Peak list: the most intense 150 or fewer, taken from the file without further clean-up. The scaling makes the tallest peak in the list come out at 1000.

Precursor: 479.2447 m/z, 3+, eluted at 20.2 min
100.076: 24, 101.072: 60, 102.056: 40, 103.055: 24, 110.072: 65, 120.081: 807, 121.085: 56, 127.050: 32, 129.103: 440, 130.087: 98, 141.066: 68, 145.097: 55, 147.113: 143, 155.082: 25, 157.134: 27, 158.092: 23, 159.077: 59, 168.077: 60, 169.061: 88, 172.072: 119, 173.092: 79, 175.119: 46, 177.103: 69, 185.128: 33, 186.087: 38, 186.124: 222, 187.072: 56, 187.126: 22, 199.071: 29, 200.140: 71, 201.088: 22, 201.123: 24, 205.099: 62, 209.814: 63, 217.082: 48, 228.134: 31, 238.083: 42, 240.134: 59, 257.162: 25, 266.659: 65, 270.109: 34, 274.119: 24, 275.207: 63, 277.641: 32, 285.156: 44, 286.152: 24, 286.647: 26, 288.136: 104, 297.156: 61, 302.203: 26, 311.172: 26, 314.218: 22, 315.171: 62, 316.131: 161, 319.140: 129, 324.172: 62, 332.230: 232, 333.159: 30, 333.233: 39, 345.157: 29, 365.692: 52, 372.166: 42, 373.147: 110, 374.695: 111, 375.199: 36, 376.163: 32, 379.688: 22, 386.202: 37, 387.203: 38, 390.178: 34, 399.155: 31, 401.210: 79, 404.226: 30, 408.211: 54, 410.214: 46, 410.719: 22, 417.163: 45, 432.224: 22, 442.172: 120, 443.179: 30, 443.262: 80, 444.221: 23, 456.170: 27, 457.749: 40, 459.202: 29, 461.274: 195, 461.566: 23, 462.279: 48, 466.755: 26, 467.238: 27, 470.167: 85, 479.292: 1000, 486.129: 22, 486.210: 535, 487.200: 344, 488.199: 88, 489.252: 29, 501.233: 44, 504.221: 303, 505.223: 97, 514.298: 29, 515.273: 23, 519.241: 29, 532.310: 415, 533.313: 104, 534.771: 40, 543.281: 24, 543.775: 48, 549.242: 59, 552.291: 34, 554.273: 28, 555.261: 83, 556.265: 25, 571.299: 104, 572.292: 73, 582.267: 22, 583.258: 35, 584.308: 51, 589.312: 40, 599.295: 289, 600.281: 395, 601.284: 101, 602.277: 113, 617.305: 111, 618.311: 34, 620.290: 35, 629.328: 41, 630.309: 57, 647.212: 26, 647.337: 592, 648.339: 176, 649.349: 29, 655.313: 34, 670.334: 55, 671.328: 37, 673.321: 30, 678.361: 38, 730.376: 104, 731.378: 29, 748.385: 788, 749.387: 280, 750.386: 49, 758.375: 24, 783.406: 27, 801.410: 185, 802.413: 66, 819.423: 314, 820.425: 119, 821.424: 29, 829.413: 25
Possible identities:
1) QGFGNIATN[Deamidated]AEGKK | 0.99
Modifications: deamidation on N9
Molecular formula: C61H98N18O22
Calculated mass: 1434.7103 Da
Backbone bonds with an ion: 12 of 13
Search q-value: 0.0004
Neutral mass: 1434.712 Da
Residues the ladder does not order: Q1-G2
Marked peaks:
y1 +K 147.113
y2 +K 275.207
y3 +G 332.230
y4 +E 461.274
y5 +A 532.310
y5^2+ 266.659
y6 +N[Deamidated] 647.337
y6^2+ 324.172
y7 +T 748.385
y7^2+ 374.695
y8 +A 819.423
y8^2+ 410.214
y9^2+ +I 466.755
y11^2+ +GN 552.291
b2 +QG 186.087
b3 +F 333.159
b4 +G 390.178
b5 +N 504.221
b6 +I 617.305
y1-H2O 129.103
y1-NH3 130.087
y3-H2O 314.218
y4-H2O 443.262
y5-H2O 514.298
y6-H2O 629.328
y6-NH3 630.309
y7-H2O 730.376
y7-H2O^2+ 365.692
y8-H2O 801.410
y8-H2O^2+ 401.210
y9-H2O^2+ 457.749
y11-H2O^2+ 543.281
y11-NH3^2+ 543.775
b2-H2O 168.077
b2-NH3 169.061
b3-NH3 316.131
b4-H2O 372.166
b4-NH3 373.147
b5-H2O 486.210
b6-H2O 599.295
b6-NH3 600.281
b7-H2O 670.334
a1 101.072
a2 158.092
a6 589.312
int. AT-CO 145.097
int. AT-H2O 155.082
int. IA-CO 157.134
int. N[Deamidated]A-CO 159.077
int. GN 172.072
int. AT 173.092
int. GF-CO 177.103
int. IA 185.128
int. GK 186.124
int. N[Deamidated]A 187.072
int. TN[Deamidated]-H2O 199.071
int. NI-CO 200.140
int. AE 201.088
int. GF 205.099
int. TN[Deamidated] 217.082
int. NI 228.134
int. GNI 285.156
int. FGN 319.140
int. GFGN 376.163
int. AEGK 386.202
int. TN[Deamidated]AE 417.163
int. FGNI 432.224
imm. E 102.056
imm. F 120.081
imm. F isotope 121.085
int. GK isotope 187.126
y3 isotope 333.233
y7^2+ isotope 375.199
y8^2+ isotope 410.719
y4 isotope 462.279
b5 isotope 505.223
y5 isotope 533.313
b6-NH3 isotope 601.284
b6 isotope 618.311
y6 isotope 648.339
y7-H2O isotope 731.378
y7 isotope 749.387
y7 2nd isotope 750.386
y8-H2O isotope 802.413
y8 isotope 820.425
y8 2nd isotope 821.424

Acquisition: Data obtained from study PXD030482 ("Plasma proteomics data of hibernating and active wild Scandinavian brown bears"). Species: Ursus arctos arctos. Conditions of this sample: material: blood plasma (EDTA); extract: 50K MWCO filter permeate. Proteins were cut into peptides with trypsin. For these measurements the instrument was Q Exactive HF and fragmentation was done by HCD.